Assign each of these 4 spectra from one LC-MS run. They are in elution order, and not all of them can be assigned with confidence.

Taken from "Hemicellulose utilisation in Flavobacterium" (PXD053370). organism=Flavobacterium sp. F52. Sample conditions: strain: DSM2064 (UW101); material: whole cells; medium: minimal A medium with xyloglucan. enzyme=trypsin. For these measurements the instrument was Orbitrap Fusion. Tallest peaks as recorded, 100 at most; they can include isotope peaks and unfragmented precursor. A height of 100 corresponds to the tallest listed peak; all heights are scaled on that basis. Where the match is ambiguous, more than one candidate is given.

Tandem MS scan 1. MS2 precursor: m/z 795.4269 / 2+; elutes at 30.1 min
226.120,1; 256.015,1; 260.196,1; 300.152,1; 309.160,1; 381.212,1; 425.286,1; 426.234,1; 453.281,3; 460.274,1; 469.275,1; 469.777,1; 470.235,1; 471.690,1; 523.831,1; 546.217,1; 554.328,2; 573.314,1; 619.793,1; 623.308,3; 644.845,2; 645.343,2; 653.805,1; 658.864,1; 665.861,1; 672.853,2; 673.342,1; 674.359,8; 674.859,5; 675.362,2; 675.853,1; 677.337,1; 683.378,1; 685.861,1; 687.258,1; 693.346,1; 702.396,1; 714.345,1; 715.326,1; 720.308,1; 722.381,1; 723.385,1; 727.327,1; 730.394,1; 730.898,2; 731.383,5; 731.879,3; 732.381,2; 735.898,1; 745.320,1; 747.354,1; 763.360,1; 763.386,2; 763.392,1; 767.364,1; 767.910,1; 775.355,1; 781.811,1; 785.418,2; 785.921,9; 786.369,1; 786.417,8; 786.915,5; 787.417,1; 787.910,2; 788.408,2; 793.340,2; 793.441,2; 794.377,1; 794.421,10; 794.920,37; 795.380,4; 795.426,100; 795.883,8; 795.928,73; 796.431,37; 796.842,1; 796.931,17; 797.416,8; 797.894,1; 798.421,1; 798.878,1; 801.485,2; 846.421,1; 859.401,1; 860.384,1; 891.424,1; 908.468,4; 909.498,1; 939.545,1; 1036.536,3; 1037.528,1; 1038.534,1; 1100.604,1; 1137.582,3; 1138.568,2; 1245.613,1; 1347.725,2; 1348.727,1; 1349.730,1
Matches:
* KNPITQN[Deamidated]GYLDVVK (99%)
Mods: deamidation on N7
Formula: C71H116N18O23
Precursor neutral mass: 1588.839 Da
Residues whose order the peaks leave open: P3-I4, G8-L10
Assigned peaks: b2-NH3 = 226.120, a4 = 425.286, internal-NPIT = 426.234, b4 = 453.281, y4 = 460.274, b5 = 554.328, b11^2 = 623.308, y12-NH3^2 = 665.861, b12^2 = 672.853, y12^2 = 674.359, y12^2 iso1 = 674.859, y12^2 iso2 = 675.362, b13^2 = 722.381, y13^2 = 731.383, y13^2 iso1 = 731.879, y13^2 iso2 = 732.381, y7 = 793.441, precursor^2 = 795.426, precursor^2 iso1 = 795.928, precursor^2 iso2 = 796.431, precursor^2 iso3 = 796.931, b7 = 797.416, b7 iso1 = 798.421, y8 = 908.468, y9 = 1036.536, y10 = 1137.582, b11 = 1245.613, y12 = 1347.725, y12 iso1 = 1348.727, y12 iso2 = 1349.730

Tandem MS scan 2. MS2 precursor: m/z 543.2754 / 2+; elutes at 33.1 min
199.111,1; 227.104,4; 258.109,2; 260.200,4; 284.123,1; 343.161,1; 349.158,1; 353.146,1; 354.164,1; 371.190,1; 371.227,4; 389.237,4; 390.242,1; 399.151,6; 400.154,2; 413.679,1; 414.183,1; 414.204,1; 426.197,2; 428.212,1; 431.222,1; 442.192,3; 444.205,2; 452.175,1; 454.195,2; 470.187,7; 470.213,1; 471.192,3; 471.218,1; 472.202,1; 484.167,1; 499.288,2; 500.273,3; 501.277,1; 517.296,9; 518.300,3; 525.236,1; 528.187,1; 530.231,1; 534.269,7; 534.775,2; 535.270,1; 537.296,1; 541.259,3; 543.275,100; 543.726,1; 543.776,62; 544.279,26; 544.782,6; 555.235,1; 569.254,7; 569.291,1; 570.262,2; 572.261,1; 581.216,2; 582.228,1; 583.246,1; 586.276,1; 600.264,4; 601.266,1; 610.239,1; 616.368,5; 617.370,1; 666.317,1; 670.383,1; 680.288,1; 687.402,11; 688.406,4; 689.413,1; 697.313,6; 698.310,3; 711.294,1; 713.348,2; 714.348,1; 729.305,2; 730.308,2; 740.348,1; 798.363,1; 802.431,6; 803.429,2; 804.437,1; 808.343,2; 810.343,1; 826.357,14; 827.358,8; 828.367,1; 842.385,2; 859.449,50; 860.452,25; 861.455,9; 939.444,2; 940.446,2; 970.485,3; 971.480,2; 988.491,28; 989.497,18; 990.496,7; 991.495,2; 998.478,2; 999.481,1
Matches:
* PEGDAVQEIK (99%)
Mods: none
Formula: C46H76N12O18
Precursor neutral mass: 1084.536 Da
Residues whose order the peaks leave open: none
Assigned peaks: b2 = 227.104, internal-QE = 258.109, y2 = 260.200, b3 = 284.123, internal-GDAV = 343.161, internal-QEI = 371.190, y3-H2O = 371.227, y3 = 389.237, y3 iso1 = 390.242, b4 = 399.151, b4 iso1 = 400.154, internal-AVQE = 428.212, a5 = 442.192, b5-H2O = 452.175, b5 = 470.187, b5 iso1 = 471.192, y4-H2O = 499.288, y4-NH3 = 500.273, y4-NH3 iso1 = 501.277, y4 = 517.296, y4 iso1 = 518.300, precursor-H2O^2 = 534.269, precursor-H2O^2 iso1 = 534.775, a6 = 541.259, precursor^2 = 543.275, precursor^2 iso1 = 543.776, precursor^2 iso2 = 544.279, precursor^2 iso3 = 544.782, b6 = 569.254, b6 iso1 = 570.262, y5 = 616.368, y5 iso1 = 617.370, y6-NH3 = 670.383, b7-NH3 = 680.288, y6 = 687.402, y6 iso1 = 688.406, y6 iso2 = 689.413, b7 = 697.313, b7 iso1 = 698.310, a8 = 798.363, y7 = 802.431, y7 iso1 = 803.429, y7 iso2 = 804.437, b8-H2O = 808.343, b8 = 826.357, b8 iso1 = 827.358, b8 iso2 = 828.367, y8 = 859.449, y8 iso1 = 860.452, y8 iso2 = 861.455, b9 = 939.444, b9 iso1 = 940.446, y9-H2O = 970.485, y9 = 988.491, y9 iso1 = 989.497, y9 iso2 = 990.496, y9 iso3 = 991.495

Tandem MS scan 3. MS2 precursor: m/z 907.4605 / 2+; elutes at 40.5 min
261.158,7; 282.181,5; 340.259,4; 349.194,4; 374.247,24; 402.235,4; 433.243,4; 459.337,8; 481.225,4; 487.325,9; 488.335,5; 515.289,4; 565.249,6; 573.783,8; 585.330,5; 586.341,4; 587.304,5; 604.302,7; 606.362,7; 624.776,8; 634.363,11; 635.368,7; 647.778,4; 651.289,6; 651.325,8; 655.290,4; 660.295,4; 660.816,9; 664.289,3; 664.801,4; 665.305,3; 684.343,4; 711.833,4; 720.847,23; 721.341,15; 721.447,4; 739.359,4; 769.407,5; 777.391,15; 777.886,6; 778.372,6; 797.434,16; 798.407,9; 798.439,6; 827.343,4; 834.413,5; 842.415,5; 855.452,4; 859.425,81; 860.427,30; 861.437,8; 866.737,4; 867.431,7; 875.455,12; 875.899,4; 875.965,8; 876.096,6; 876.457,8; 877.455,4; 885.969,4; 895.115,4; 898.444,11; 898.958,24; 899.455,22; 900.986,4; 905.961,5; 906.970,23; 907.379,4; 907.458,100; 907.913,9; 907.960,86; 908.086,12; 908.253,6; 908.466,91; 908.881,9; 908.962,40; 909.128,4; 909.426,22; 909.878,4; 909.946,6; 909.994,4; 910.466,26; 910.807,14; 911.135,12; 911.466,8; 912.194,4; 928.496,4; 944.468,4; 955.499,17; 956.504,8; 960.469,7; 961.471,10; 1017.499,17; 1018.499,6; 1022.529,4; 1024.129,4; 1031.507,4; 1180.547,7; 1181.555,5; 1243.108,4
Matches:
* FLLLM[Oxidation]YGTPGTN[Deamidated]SGAVR (90%)
Mods: oxidation on M5 and deamidation on N12
Formula: C81H128N20O25S
Precursor neutral mass: 1812.906 Da
Residues whose order the peaks leave open: F1-L2, P9-T11, N12-R17
Assigned peaks: b2 = 261.158, internal-LLL = 340.259, b3 = 374.247, b4 = 487.325, y6 = 604.302, b5 = 634.363, b5 iso1 = 635.368, y13-H2O^2 = 655.290, y13^2 = 664.289, y14-H2O^2 = 711.833, y14^2 = 720.847, y15^2 = 777.391, y15^2 iso1 = 777.886, b6 = 797.434, b6 iso1 = 798.439, y9-NH3 = 842.415, y9 = 859.425, y9 iso1 = 860.427, y9 iso2 = 861.437, precursor-CH4SO^2 = 875.455, precursor-H2O^2 = 898.444, precursor-NH3^2 = 898.958, precursor-NH3^2 iso1 = 899.455, precursor^2 = 907.458, precursor^2 iso1 = 907.960, precursor^2 iso2 = 908.466, precursor^2 iso3 = 908.962, b8 = 955.499, b8 iso1 = 956.504, y10 = 960.469, y11 = 1017.499, y11 iso1 = 1018.499, y12 = 1180.547, y12 iso1 = 1181.555

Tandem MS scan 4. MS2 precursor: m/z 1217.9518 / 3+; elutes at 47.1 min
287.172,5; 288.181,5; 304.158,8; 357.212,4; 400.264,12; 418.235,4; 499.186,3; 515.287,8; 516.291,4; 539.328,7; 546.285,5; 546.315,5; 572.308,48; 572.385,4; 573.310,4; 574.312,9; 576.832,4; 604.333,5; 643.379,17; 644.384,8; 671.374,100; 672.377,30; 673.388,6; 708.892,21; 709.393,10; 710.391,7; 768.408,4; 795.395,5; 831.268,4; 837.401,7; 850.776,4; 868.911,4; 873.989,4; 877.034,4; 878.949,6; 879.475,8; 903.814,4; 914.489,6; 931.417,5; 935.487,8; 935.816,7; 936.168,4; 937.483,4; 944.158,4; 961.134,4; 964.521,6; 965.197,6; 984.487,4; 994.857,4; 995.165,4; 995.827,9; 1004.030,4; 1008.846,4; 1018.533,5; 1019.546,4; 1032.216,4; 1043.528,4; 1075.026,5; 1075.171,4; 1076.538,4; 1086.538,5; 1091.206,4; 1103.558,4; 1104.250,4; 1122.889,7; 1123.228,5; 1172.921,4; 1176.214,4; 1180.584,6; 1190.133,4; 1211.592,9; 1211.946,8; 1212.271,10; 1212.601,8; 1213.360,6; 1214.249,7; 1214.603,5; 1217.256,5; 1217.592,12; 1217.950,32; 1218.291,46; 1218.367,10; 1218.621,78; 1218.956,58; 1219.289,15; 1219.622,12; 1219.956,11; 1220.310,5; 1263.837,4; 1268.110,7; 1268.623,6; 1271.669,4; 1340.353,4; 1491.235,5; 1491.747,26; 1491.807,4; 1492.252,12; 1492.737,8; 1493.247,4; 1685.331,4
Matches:
* [Delta:H(2)C(2)]-IFIDGVPMDNFGSSFQINNIPINLADRVEVYK (40%)
Precursor neutral mass: 3650.834 Da
Assigned peaks: b2 = 287.172, b3 = 400.264, b4 = 515.287, b4 iso1 = 516.291, b5 = 572.308, b5 iso1 = 573.310, a6 = 643.379, a6 iso1 = 644.384, b6 = 671.374, b6 iso1 = 672.377, y12^2 = 708.892, y12^2 iso1 = 709.393, y15^2 = 879.475, precursor-H2O^3 = 1211.946, precursor-H2O^3 iso1 = 1212.271, precursor-H2O^3 iso2 = 1212.601, precursor^3 = 1217.950, precursor^3 iso1 = 1218.291, precursor^3 iso2 = 1218.621, precursor^3 iso3 = 1218.956, y26^2 = 1491.235